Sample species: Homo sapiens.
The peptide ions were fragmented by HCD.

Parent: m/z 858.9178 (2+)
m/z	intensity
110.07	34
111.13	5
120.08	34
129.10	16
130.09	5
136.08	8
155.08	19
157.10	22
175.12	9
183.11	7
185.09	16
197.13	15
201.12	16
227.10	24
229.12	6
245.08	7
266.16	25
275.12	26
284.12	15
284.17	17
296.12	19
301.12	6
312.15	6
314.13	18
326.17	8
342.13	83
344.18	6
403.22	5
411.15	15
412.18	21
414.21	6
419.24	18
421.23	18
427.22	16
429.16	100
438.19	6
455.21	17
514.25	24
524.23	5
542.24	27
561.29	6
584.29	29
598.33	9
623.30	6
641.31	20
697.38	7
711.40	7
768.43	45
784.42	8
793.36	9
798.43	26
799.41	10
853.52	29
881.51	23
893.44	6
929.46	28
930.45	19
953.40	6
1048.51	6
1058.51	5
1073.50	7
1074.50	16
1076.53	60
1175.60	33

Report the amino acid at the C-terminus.
K, lysine.

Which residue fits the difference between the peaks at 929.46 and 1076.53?
The gap amounts to 147.07; the matching residue is phenylalanine (F) at residue mass 147.07.

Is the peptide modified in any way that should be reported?
No, there is none to report.

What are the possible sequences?
* SPEDIVFMTIYHHK | almost certain, 99%

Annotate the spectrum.
284.17 → y2 +HK
421.23 → y3 +H
584.29 → y4 +Y
697.38 → y5 +I
798.43 → y6 +T
929.46 → y7 +M
1076.53 → y8 +F
1175.60 → y9 +V
185.09 → b2 +SP
314.13 → b3 +E
429.16 → b4 +D
542.24 → b5 +I
641.31 → b6 +V
129.10 → y1-H2O
130.09 → y1-NH3
266.16 → y2-H2O
403.22 → y3-H2O
1058.51 → y8-H2O
296.12 → b3-H2O
411.15 → b4-H2O
524.23 → b5-H2O
623.30 → b6-H2O
157.10 → a2
514.25 → a5
201.12 → int(DI-CO)
227.10 → int(PE)
229.12 → int(DI)
245.08 → int(ED)
275.12 → int(HH)
342.13 → int(PED)
414.21 → int(IYH)
438.19 → int(YHH)
455.21 → int(PEDI)
110.07 → imm. H
120.08 → imm. F
136.08 → imm. Y

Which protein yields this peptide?
Isopentenyl-diphosphate delta-isomerase 2 (IDI2, Q9BXS1), residues 124 to 137.

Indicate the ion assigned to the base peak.
m/z 429.16 is b4: the first 4 residues (SPED), charge 1+.

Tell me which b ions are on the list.
b2, b3, b4, b5 and b6.